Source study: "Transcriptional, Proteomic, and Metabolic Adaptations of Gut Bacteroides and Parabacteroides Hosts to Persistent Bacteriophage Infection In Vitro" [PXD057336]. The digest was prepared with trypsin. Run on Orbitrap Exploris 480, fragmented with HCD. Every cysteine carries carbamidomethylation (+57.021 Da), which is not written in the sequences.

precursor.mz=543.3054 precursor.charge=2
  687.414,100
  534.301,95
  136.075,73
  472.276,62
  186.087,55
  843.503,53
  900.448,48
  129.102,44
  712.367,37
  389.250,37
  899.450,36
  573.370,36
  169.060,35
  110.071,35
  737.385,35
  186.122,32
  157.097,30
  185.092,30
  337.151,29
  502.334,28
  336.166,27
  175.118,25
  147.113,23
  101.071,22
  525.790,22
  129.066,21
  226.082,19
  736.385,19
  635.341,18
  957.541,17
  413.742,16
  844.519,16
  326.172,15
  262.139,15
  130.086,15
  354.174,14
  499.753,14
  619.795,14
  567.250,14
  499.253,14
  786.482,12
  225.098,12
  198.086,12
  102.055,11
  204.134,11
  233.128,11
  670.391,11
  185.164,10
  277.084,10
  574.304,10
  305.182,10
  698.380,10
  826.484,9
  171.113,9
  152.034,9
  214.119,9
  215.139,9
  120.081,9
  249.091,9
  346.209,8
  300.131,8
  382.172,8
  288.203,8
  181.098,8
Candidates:
1) QNGVNAITIR 0.95
Chemical formula: C45H80N16O15
Calculated monoisotopic mass: 1084.5989 Da
Precursor mass error: -2.4 ppm
Backbone bonds with an ion: 9 of 9
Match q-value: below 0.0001
Observed mass: 1084.596 Da
Residues whose order the peaks leave open: none
Peaks accounted for: y6 at 687.414, p-18^2 at 534.301, y8 at 843.503, y3 at 389.250, y5 at 573.370, y4 at 502.334, y1 at 175.118, a1 at 101.071, b2-17 at 226.082, y9 at 957.541, y8-17^2 at 413.742, b6-17 at 567.250, y7 at 786.482, b2-18 at 225.098, y6-17 at 670.391, y8-17 at 826.484, b3 at 300.131, b4-17 at 382.172, y2 at 288.203